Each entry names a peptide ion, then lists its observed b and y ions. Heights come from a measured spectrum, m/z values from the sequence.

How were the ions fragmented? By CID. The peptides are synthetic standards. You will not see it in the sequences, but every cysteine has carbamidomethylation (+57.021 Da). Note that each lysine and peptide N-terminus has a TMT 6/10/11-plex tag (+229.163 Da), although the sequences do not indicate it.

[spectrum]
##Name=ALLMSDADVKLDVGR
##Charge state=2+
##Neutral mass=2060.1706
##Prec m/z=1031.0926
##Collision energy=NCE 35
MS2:
mz=301.2073 int=10 "b1"
mz=331.2088 int=31 "y3"
mz=414.2914 int=34 "b2"
mz=446.2358 int=6 "y4"
mz=508.3267 int=5 "y7++"
mz=527.3754 int=43 "b3"
mz=559.3198 int=4 "y5"
mz=565.8402 int=1 "y8++"
mz=601.3588 int=14 "y9++"
mz=658.4160 int=33 "b4"
mz=702.3882 int=4 "y11++"
mz=745.4479 int=12 "b5"
mz=751.9363 int=7 "b10++"
mz=767.9084 int=6 "y12++"
mz=808.4783 int=10 "b11++"
mz=824.4505 int=5 "y13++"
mz=860.4749 int=100 "b6"
mz=865.9918 int=35 "b12++"
mz=880.9926 int=8 "y14++"
mz=915.5260 int=15 "b13++"
mz=916.5778 int=27 "y6"
mz=931.5120 int=36 "b7"
mz=944.0367 int=18 "b14++"
mz=1015.6461 int=99 "y7"
mz=1046.5389 int=77 "b8"
mz=1130.6731 int=10 "y8"
mz=1145.6074 int=10 "b9"
mz=1201.7102 int=85 "y9"
mz=1316.7372 int=11 "y10"
mz=1403.7692 int=30 "y11"
mz=1502.8652 int=9 "b10"
mz=1534.8097 int=28 "y12"
mz=1615.9493 int=6 "b11"
mz=1647.8937 int=16 "y13"
mz=1730.9763 int=60 "b12"
mz=1760.9778 int=9 "y14"
mz=1830.0447 int=3 "b13"
mz=1887.0662 int=7 "b14"

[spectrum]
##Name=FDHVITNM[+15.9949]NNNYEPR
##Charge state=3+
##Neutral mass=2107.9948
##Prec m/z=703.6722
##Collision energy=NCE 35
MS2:
mz=272.1717 int=50 "y2"
mz=315.1659 int=20 "b3++"
mz=364.7001 int=42 "b4++"
mz=377.2386 int=3 "b1"
mz=401.2143 int=16 "y3"
mz=421.2421 int=26 "b5++"
mz=453.7068 int=2 "y7++"
mz=471.7660 int=15 "b6++"
mz=492.2656 int=19 "b2"
mz=527.2245 int=4 "y8++"
mz=528.7874 int=17 "b7++"
mz=564.2776 int=12 "y4"
mz=584.2460 int=11 "y9++"
mz=602.3051 int=31 "b8++"
mz=629.3245 int=60 "b3"
mz=634.7698 int=21 "y10++"
mz=659.3266 int=12 "b9++"
mz=678.3206 int=31 "y5"
mz=691.3119 int=4 "y11++"
mz=716.3480 int=8 "b10++"
mz=728.3929 int=35 "b4"
mz=740.8461 int=3 "y12++"
mz=773.3695 int=19 "b11++"
mz=792.3635 int=12 "y6"
mz=809.3755 int=3 "y13++"
mz=841.4769 int=61 "b5"
mz=854.9012 int=17 "b12++"
mz=866.8890 int=4 "y14++"
mz=906.4064 int=26 "y7"
mz=919.4225 int=100 "b13++"
mz=942.5247 int=10 "b6"
mz=967.9489 int=19 "b14++"
mz=1053.4418 int=13 "y8"
mz=1056.5675 int=4 "b7"
mz=1167.4847 int=11 "y9"
mz=1268.5325 int=19 "y10"
mz=1381.6165 int=5 "y11"

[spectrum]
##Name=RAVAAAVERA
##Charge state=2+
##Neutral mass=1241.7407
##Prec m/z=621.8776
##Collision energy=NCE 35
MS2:
mz=246.1561 int=12 "y2"
mz=273.1557 int=1 "y5++"
mz=344.1928 int=17 "y7++"
mz=349.7292 int=2 "b5++"
mz=375.1987 int=2 "y3"
mz=385.2477 int=6 "b6++"
mz=386.2713 int=10 "b1"
mz=429.2456 int=2 "y9++"
mz=434.7820 int=9 "b7++"
mz=457.3084 int=5 "b2"
mz=474.2671 int=2 "y4"
mz=499.3032 int=23 "b8++"
mz=545.3042 int=10 "y5"
mz=556.3768 int=42 "b3"
mz=577.3538 int=100 "b9++"
mz=616.3413 int=1 "y6"
mz=627.4139 int=2 "b4"
mz=687.3784 int=3 "y7"
mz=698.4510 int=2 "b5"
mz=769.4882 int=7 "b6"
mz=786.4468 int=11 "y8"
mz=857.4839 int=31 "y9"
mz=868.5566 int=11 "b7"
mz=997.5992 int=29 "b8"

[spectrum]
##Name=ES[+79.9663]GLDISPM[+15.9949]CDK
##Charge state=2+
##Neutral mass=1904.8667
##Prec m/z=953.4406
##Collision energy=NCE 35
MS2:
mz=359.2128 int=8 "b1"
mz=376.2757 int=45 "y1"
mz=491.3027 int=1 "y2"
mz=491.7304 int=1 "y6++"
mz=526.2112 int=9 "b2"
mz=583.2326 int=3 "b3"
mz=651.3333 int=4 "y3"
mz=662.3279 int=1 "y9++"
mz=690.8387 int=2 "y10++"
mz=696.3167 int=15 "b4"
mz=774.3378 int=4 "y11++"
mz=798.3687 int=5 "y4"
mz=811.3436 int=52 "b5"
mz=895.4215 int=100 "y5"
mz=924.4277 int=43 "b6"
mz=982.4535 int=39 "y6"
mz=1011.4597 int=6 "b7"
mz=1095.5376 int=46 "y7"
mz=1108.5125 int=2 "b8"
mz=1210.5646 int=13 "y8"
mz=1255.5479 int=1 "b9"
mz=1323.6486 int=1 "y9"
mz=1380.6700 int=19 "y10"
mz=1415.5785 int=3 "b10"
mz=1530.6055 int=15 "b11"
mz=1547.6685 int=2 "y11"

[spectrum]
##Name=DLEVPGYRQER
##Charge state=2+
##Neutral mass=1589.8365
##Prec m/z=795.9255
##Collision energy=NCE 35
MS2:
mz=345.1971 int=10 "b1"
mz=376.1959 int=3 "y5++"
mz=432.2201 int=2 "y3"
mz=453.2330 int=3 "y7++"
mz=458.2812 int=5 "b2"
mz=502.7672 int=20 "y8++"
mz=580.3191 int=3 "b8++"
mz=587.3238 int=27 "b3"
mz=588.3212 int=12 "y4"
mz=623.8306 int=100 "y10++"
mz=644.3484 int=2 "b9++"
mz=686.3922 int=21 "b4"
mz=708.8697 int=27 "b10++"
mz=751.3846 int=21 "y5"
mz=783.4450 int=2 "b5"
mz=905.4588 int=13 "y7"
mz=1003.5298 int=2 "b7"
mz=1004.5272 int=12 "y8"
mz=1133.5698 int=1 "y9"
mz=1159.6309 int=2 "b8"
mz=1246.6538 int=6 "y10"
mz=1416.7321 int=11 "b10"

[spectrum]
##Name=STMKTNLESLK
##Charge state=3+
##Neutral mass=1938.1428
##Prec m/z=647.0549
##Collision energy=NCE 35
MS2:
mz=317.2022 int=6 "b1"
mz=376.2757 int=52 "y1"
mz=418.2499 int=6 "b2"
mz=453.7778 int=18 "b4++"
mz=489.3598 int=24 "y2"
mz=504.3016 int=21 "b5++"
mz=549.2904 int=6 "b3"
mz=561.3231 int=85 "b6++"
mz=576.3918 int=69 "y3"
mz=617.8651 int=70 "b7++"
mz=682.3864 int=100 "b8++"
mz=695.9371 int=13 "y8++"
mz=705.4344 int=27 "y4"
mz=725.9024 int=52 "b9++"
mz=761.4574 int=4 "y9++"
mz=782.4445 int=25 "b10++"
mz=811.9812 int=30 "y10++"
mz=818.5185 int=25 "y5"
mz=906.5483 int=4 "b4"
mz=932.5614 int=6 "y6"
mz=1007.5959 int=3 "b5"
mz=1033.6091 int=7 "y7"

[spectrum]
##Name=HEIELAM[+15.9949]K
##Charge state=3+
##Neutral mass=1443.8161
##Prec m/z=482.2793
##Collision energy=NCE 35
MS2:
mz=262.1592 int=11 "y2++"
mz=297.6778 int=22 "y3++"
mz=305.1815 int=3 "b3++"
mz=354.2198 int=27 "y4++"
mz=369.7028 int=27 "b4++"
mz=376.2757 int=25 "y1"
mz=418.7411 int=8 "y5++"
mz=426.2448 int=100 "b5++"
mz=461.7634 int=66 "b6++"
mz=475.2831 int=2 "y6++"
mz=496.2717 int=2 "b2"
mz=523.3112 int=56 "y2"
mz=535.2811 int=29 "b7++"
mz=594.3483 int=29 "y3"
mz=609.3558 int=10 "b3"
mz=707.4323 int=4 "y4"
mz=738.3984 int=23 "b4"
mz=836.4749 int=1 "y5"
mz=851.4824 int=9 "b5"
mz=922.5195 int=3 "b6"

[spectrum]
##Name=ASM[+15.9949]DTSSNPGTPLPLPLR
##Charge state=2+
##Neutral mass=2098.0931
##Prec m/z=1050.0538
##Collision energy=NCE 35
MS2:
mz=595.3926 int=17 "y5"
mz=650.3017 int=33 "b4"
mz=805.5294 int=67 "y7"
mz=1060.6514 int=67 "y10"
mz=1174.6942 int=17 "y11"
mz=1449.8060 int=100 "y14"

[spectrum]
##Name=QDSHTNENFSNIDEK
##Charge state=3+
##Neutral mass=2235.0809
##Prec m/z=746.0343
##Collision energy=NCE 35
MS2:
mz=349.1770 int=4 "b4++"
mz=358.2288 int=4 "b1"
mz=376.2757 int=16 "y1"
mz=399.7008 int=6 "b5++"
mz=456.7223 int=10 "b6++"
mz=473.2557 int=35 "b2"
mz=505.3183 int=38 "y2"
mz=521.2436 int=19 "b7++"
mz=541.2900 int=1 "y7++"
mz=560.2878 int=10 "b3"
mz=578.2650 int=46 "b8++"
mz=598.3115 int=1 "y8++"
mz=620.3453 int=100 "y3"
mz=651.7993 int=55 "b9++"
mz=662.8328 int=1 "y9++"
mz=695.3152 int=27 "b10++"
mz=697.3467 int=23 "b4"
mz=719.8542 int=4 "y10++"
mz=733.4293 int=21 "y4"
mz=752.3367 int=36 "b11++"
mz=770.3781 int=3 "y11++"
mz=798.3943 int=9 "b5"
mz=808.8787 int=98 "b12++"
mz=838.9075 int=1 "y12++"
mz=847.4723 int=37 "y5"
mz=866.3922 int=37 "b13++"
mz=882.4235 int=25 "y13++"
mz=912.4373 int=5 "b6"
mz=930.9135 int=22 "b14++"
mz=934.5043 int=59 "y6"
mz=939.9370 int=2 "y14++"
mz=1041.4799 int=11 "b7"
mz=1081.5728 int=16 "y7"
mz=1155.5228 int=3 "b8"
mz=1195.6156 int=9 "y8"
mz=1302.5912 int=1 "b9"
mz=1324.6582 int=3 "y9"
mz=1438.7012 int=2 "y10"

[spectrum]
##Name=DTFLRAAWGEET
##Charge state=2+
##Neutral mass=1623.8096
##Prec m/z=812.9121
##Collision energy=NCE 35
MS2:
mz=345.1971 int=14 "b1"
mz=446.2448 int=4 "b2"
mz=467.2714 int=2 "b6++"
mz=502.7899 int=6 "b7++"
mz=593.3132 int=7 "b3"
mz=595.8296 int=12 "b8++"
mz=621.2515 int=4 "y5"
mz=624.3403 int=11 "b9++"
mz=688.8616 int=63 "b10++"
mz=706.3973 int=7 "b4"
mz=753.3829 int=100 "b11++"
mz=763.3257 int=4 "y7"
mz=862.4984 int=5 "b5"
mz=919.4268 int=4 "y8"
mz=933.5355 int=2 "b6"
mz=1004.5726 int=9 "b7"
mz=1032.5109 int=8 "y9"
mz=1179.5793 int=7 "y10"
mz=1190.6520 int=5 "b8"
mz=1247.6735 int=2 "b9"
mz=1280.6270 int=19 "y11"
mz=1376.7161 int=3 "b10"
mz=1505.7587 int=1 "b11"

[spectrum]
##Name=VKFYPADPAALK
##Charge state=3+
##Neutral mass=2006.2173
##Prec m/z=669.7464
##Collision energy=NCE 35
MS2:
mz=329.2386 int=1 "b1"
mz=343.7519 int=2 "b2++"
mz=364.7470 int=2 "y5++"
mz=376.2757 int=6 "y1"
mz=417.2861 int=5 "b3++"
mz=489.3598 int=7 "y2"
mz=498.8178 int=18 "b4++"
mz=506.3055 int=2 "y8++"
mz=547.3442 int=1 "b5++"
mz=560.3969 int=7 "y3"
mz=582.8627 int=9 "b6++"
mz=631.4340 int=4 "y4"
mz=640.3762 int=100 "b7++"
mz=688.9026 int=1 "b8++"
mz=724.4211 int=6 "b9++"
mz=728.4868 int=61 "y5"
mz=759.9397 int=6 "b10++"
mz=816.4817 int=2 "b11++"
mz=833.5649 int=1 "b3"
mz=840.0002 int=1 "y11++"
mz=843.5137 int=3 "y6"
mz=914.5508 int=1 "y7"
mz=996.6282 int=4 "b4"
mz=1011.6036 int=7 "y8"
mz=1279.7451 int=3 "b7"